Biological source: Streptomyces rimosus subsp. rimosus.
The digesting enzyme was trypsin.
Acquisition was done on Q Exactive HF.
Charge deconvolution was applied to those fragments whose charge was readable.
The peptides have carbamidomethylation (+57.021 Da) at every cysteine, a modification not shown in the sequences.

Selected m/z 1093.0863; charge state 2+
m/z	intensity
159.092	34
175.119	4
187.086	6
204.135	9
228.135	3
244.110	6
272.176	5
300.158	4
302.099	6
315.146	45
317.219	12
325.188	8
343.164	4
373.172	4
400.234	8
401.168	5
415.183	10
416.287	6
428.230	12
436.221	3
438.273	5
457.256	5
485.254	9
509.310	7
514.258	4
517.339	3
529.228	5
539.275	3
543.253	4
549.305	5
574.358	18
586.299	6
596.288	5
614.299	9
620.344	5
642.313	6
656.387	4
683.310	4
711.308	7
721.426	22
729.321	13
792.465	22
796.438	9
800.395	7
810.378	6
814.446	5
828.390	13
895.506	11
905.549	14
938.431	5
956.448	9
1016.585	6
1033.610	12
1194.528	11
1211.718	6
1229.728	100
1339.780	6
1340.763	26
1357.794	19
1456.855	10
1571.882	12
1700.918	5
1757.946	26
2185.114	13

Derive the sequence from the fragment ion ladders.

Taking the precursor at m/z 1093.0863 with its charge of 2+, we get a neutral mass of 2184.158 Da.

y series read C-terminus first; origin at water plus a proton (19.018):
y2 204.135: +185.117 = a gap that may be G + K (this step gives no order)
y3 317.219: +113.084 = L/I
y4 416.287: +99.068 = V
y5 517.339: +101.052 = T
y6 574.358: +57.019 = G
y7 721.426: +147.068 = F
y8 792.465: +71.039 = A
y9 905.549: +113.084 = L/I
y10 1033.610: +128.061 = Q
y12 1229.728: +196.118 = a gap that may be P + V (this step gives no order)
y13 1357.794: +128.066 = Q
y14 1456.855: +99.061 = V
y15 1571.882: +115.027 = D
y16 1700.918: +129.036 = E
y17 1757.946: +57.028 = G
Step from the final y ion to the whole peptide (MH+): 427.22 = a gap that this step does not resolve

b-ion ladder, read starting at the N-terminus, from a single proton (1.007):
b ion 315.146: +314.139 = a gap that may be Q + W (this step gives no order)
b ion 428.230: +113.084 = L/I
b ion 485.254: +57.024 = G
b ion 614.299: +129.045 = E
b ion 729.321: +115.022 = D
b ion 828.390: +99.069 = V
b ion 956.448: +128.058 = Q

So far the sequence reads [gap 314.139]LGEDVQ[gap 196.118]QLAFGTVL[gap 185.117], with masses in place of the unread parts. L = Leu or Ile.

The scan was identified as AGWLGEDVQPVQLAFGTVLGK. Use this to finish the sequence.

314.139: AGW, 314.138 by calculation
196.118: PV, 196.121 by calculation
185.117: GK, 185.116 by calculation
Its calculated mass is 2184.158 Da, and the precursor gives 2184.158.

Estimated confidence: confident
Peaks accounted for: 204.135 [y2], 317.219 [y3], 416.287 [y4], 517.339 [y5], 574.358 [y6], 721.426 [y7], 792.465 [y8], 905.549 [y9], 1033.610 [y10], 1229.728 [y12], 1357.794 [y13], 1456.855 [y14], 1571.882 [y15], 1700.918 [y16], 1757.946 [y17], 315.146 [b3], 428.230 [b4], 485.254 [b5], 614.299 [b6], 729.321 [b7], 828.390 [b8], 956.448 [b9], 1016.585 [y10-NH3], 1211.718 [y12-H2O], 1339.780 [y13-H2O], 1340.763 [y13-NH3], 596.288 [b6-H2O], 711.308 [b7-H2O], 810.378 [b8-H2O], 938.431 [b9-H2O], 400.234 [a4], 457.256 [a5], 586.299 [a6], 800.395 [a8], 228.135 [VQ internal], 244.110 [GW internal], 300.158 [LGE internal], 302.099 [GED internal], 325.188 [VQP internal], 343.164 [DVQ internal], 401.168 [GEDV internal], 415.183 [LGED internal], 438.273 [PVQL internal], 509.310 [PVQLA internal], 159.092 [imm. W]